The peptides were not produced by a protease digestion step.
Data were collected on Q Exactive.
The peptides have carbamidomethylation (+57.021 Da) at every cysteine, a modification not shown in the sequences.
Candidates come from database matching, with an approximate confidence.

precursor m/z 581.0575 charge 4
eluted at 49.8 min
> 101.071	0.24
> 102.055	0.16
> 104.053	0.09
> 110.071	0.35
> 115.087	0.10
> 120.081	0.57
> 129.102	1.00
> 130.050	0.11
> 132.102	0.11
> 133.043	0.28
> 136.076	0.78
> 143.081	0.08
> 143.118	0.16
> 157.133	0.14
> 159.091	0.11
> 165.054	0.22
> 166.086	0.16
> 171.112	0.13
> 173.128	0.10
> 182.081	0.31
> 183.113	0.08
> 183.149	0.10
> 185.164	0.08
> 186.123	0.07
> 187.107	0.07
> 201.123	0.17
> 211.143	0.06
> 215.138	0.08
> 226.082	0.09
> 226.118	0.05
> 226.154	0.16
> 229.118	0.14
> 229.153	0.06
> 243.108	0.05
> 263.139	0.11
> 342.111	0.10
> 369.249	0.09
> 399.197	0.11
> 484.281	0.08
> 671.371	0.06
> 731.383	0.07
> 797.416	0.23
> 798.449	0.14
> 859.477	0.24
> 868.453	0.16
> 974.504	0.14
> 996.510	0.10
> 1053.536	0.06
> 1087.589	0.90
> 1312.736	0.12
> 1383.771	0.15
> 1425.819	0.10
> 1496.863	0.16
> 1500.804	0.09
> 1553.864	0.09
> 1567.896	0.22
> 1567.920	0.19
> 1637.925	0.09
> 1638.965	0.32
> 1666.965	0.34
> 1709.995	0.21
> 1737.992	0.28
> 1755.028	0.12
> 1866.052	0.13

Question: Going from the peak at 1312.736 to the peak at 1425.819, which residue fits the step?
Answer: It works out to 113.083, which fits leucine or isoleucine (L/I) (residue mass 113.084).

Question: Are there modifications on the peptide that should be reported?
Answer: Modifications to report: none.

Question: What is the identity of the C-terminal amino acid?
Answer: Tyrosine, symbol Y.

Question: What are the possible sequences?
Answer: IDFARQKLDPKIAVAAQNCY [high]

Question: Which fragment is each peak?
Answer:
- y1, 182.08
- y2, 342.11
- b2, 229.12
- b6, 731.38
- b7, 859.48
- b9, 1087.59
- b11, 1312.74
- b12, 1425.82
- b13, 1496.86
- b15, 1666.97
- b16, 1737.99
- b17, 1866.05
- a2, 201.12
- a15, 1638.97
- a16, 1710.00
- imm. Q, 101.07
- imm. F, 120.08
- imm. C(cam), 133.04
- imm. Y, 136.08